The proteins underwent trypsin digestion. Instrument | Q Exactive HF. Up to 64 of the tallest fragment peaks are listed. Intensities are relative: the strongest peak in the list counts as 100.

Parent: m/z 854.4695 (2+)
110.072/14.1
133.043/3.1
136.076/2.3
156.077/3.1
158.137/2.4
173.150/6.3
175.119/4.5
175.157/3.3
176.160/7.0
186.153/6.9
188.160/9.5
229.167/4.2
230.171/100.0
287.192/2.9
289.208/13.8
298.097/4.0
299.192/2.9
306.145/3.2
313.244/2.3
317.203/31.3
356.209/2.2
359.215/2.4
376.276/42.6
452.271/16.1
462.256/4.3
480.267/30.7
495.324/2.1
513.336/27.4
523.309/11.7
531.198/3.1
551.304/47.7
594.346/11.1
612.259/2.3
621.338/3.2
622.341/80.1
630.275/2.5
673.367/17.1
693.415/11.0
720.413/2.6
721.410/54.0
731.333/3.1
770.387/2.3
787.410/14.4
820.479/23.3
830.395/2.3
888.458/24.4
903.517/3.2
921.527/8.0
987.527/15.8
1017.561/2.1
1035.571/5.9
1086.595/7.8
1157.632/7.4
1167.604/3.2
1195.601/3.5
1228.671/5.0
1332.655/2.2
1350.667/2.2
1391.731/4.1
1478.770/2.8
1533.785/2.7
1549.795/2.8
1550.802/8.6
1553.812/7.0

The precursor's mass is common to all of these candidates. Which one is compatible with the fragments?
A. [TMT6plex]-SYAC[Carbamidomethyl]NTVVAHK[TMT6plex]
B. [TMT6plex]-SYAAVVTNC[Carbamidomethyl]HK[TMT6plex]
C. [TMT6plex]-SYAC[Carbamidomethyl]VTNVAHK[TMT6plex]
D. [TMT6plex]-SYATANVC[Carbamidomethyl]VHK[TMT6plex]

[TMT6plex]-SYAAVVTNC[Carbamidomethyl]HK[TMT6plex], labeled B. Matched b and y ions: 10 for A, 20 for B, 10 for C and 10 for D.

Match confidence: very high
Interpreted peaks: 110.072 immonium H; 133.043 immonium C(cam); 136.076 immonium Y; 230.171 tag ion; 289.208 a1; 298.097 internal C[Carbamidomethyl]H; 306.145 internal YAA; 317.203 b1; 376.276 y1; 452.271 a2; 462.256 b2-H2O; 480.267 b2; 495.324 y2-H2O; 513.336 y2; 523.309 a3; 551.304 b3; 594.346 a4; 622.341 b4; 673.367 y3; 693.415 a5; 721.410 b5; 770.387 y4-NH3; 787.410 y4; 820.479 b6; 888.458 y5; 903.517 b7-H2O; 921.527 b7; 987.527 y6; 1017.561 b8-H2O; 1035.571 b8; 1086.595 y7; 1157.632 y8; 1167.604 a9; 1195.601 b9; 1228.671 y9; 1332.655 b10; 1391.731 y10